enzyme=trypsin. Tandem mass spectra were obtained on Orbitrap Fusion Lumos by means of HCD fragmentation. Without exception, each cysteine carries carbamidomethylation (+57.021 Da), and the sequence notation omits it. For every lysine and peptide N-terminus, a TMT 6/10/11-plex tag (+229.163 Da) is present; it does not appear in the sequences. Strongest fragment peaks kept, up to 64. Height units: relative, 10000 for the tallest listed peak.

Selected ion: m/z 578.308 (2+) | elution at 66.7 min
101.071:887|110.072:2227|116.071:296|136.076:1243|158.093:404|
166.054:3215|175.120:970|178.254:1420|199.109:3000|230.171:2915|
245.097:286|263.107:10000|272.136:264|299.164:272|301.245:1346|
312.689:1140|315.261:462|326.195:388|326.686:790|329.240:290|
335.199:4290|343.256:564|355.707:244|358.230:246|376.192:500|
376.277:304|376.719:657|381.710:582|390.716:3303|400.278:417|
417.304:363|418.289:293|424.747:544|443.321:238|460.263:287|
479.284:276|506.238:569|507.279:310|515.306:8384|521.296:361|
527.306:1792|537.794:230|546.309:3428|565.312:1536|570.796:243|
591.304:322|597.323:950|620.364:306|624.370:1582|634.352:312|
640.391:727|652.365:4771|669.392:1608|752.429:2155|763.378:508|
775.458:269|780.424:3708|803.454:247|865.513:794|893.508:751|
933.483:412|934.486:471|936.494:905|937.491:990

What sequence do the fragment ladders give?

The neutral mass is 1154.601 Da for the 2+ precursor at m/z 578.308.

In the y series, reading runs from the C-terminus and begins at water plus a proton (19.018):
y1 166.054: +147.036 = M(+15.99)
y2 263.107: +97.053 = P
y3 376.192: +113.085 = L/I
MH+ exceeds the last y ion by 779.42, corresponding to a stretch of undetermined residues

b ions, from the N-terminus, starting at a proton (1.007):
b1 343.256: +342.249 = L/I with the terminal +229.16
b2 400.278: +57.022 = G
b3 515.306: +115.028 = D
b4 652.365: +137.059 = H
b5 780.424: +128.059 = Q
b6 893.508: +113.084 = L/I
Subtract the last b ion from the whole peptide (MH+, less water): 244.09 = a gap that may be M(+15.99) + P (this step gives no order)

Assigned peptide IGDHQLPM[+15.9949], theoretical mass 1154.596 Da. The masses do not tell L from I, so that choice is not read from the ladders.

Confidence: 98%
Explained peaks: 166.054: y1 | 263.107: y2 | 376.192: y3 | 343.256: b1 | 400.278: b2 | 515.306: b3 | 652.365: b4 | 326.686: b4^2 | 780.424: b5 | 390.716: b5^2 | 893.508: b6 | 199.109: y2-64 | 245.097: y2-18 | 634.352: b4-18 | 381.710: b5-18^2 | 315.261: a1 | 624.370: a4 | 752.429: a5 | 865.513: a6 | 546.309: parent-64^2 | 101.071: immonium Q | 110.072: immonium H | 230.171: intact tag